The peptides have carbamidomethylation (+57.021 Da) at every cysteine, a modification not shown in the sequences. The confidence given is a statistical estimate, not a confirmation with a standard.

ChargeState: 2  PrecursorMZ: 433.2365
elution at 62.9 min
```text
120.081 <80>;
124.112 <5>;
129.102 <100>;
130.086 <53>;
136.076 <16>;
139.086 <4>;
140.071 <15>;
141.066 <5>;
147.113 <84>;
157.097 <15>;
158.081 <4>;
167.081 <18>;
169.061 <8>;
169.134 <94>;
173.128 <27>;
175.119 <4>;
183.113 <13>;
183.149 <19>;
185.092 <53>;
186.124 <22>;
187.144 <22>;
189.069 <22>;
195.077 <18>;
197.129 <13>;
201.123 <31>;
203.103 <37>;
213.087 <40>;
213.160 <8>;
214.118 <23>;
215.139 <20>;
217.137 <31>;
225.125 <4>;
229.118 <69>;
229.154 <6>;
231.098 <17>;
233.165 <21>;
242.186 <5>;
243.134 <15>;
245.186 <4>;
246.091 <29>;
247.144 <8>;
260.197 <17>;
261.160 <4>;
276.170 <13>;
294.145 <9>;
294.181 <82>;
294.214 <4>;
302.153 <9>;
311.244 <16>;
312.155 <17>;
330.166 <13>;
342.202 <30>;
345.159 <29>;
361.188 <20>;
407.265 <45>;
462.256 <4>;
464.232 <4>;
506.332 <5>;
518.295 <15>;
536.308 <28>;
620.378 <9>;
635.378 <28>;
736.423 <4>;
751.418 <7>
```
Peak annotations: 120.081 -> imm. F | 129.102 -> y1-H2O+ | 130.086 -> y1-NH3+ | 147.113 -> y1+ | 203.103 -> a2+ | 213.087 -> b2-H2O+ | 231.098 -> b2+ | 276.170 -> y2-H2O+ | 294.181 -> y2+ | 312.155 -> b3-H2O+ | 330.166 -> b3+ | 342.202 -> VEL internal | 407.265 -> y3+ | 518.295 -> y4-H2O+ | 536.308 -> y4+ | 635.378 -> y5+ | 736.423 -> y6+
Candidate: (+42.01)-STVELFK [toss-up]; or (+42.01)-STVEIFK [long shot]
Neutral mass: 864.458 Da

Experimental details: Peptides were generated by digestion with trypsin. Which instrument? Q Exactive.